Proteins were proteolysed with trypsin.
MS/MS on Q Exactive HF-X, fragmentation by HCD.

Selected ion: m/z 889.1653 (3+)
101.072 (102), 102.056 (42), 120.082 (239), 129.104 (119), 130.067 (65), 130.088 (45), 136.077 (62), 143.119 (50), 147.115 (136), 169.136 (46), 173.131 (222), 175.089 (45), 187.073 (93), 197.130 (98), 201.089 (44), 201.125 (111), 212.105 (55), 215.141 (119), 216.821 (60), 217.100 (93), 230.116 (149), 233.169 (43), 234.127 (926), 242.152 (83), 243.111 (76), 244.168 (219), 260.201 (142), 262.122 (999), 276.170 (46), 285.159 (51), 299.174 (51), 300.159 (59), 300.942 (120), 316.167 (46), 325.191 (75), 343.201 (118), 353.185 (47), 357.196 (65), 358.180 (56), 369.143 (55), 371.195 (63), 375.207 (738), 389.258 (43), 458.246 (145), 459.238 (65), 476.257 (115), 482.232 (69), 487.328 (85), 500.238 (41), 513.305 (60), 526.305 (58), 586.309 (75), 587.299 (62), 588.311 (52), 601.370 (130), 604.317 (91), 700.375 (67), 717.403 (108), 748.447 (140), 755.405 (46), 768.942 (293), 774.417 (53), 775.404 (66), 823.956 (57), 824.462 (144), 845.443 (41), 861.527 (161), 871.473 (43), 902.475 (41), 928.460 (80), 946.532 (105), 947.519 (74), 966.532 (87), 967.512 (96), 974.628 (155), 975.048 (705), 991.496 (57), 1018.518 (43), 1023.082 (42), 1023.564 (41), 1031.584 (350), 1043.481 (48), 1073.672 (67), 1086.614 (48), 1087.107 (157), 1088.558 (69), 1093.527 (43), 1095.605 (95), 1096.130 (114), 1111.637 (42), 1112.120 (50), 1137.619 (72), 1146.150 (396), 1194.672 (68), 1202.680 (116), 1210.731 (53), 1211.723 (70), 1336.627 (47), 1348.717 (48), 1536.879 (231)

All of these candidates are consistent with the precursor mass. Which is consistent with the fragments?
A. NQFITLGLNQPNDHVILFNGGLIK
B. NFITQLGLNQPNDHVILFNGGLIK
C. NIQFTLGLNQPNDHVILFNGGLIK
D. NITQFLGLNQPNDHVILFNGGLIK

Pick B, NFITQLGLNQPNDHVILFNGGLIK. Series b and y, matched ions: 18 for A, 23 for B, 17 for C and 17 for D.

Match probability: 99%
Ions assigned: immonium Q (101.072); immonium F (120.082); y1-H2O (129.104); y1-NH3 (130.088); y1 (147.115); IT-H2O internal (197.130); PN internal (212.105); IT internal (215.141); TQ internal (230.116); a2 (234.127); QL internal (242.152); NQ internal (243.111); y5(2+) (244.168); y2 (260.201); b2 (262.122); GLN internal (285.159); QLG internal (299.174); ITQ-H2O internal (325.191); ITQ internal (343.201); b3-H2O (357.196); b3-NH3 (358.180); b3 (375.207); b4-H2O (458.246); b4-NH3 (459.238); b4 (476.257); y5 (487.328); b5-H2O (586.309); b5-NH3 (587.299); y6 (601.370); b5 (604.317); b6-NH3 (700.375); b6 (717.403); y7 (748.447); y14(2+) (768.942); b7 (774.417); y15-H2O(2+) (823.956); y15-NH3(2+) (824.462); y8 (861.527); y17(2+) (946.532); y18-NH3(2+) (966.532); y9 (974.628); y18(2+) (975.048); y19-NH3(2+) (1023.082); y19(2+) (1031.584); y10 (1073.672); y20-H2O(2+) (1086.614); y20-NH3(2+) (1087.107); y20(2+) (1095.605); y21-NH3(2+) (1137.619); y21(2+) (1146.150); y22(2+) (1202.680); y11 (1210.731); y14 (1536.879)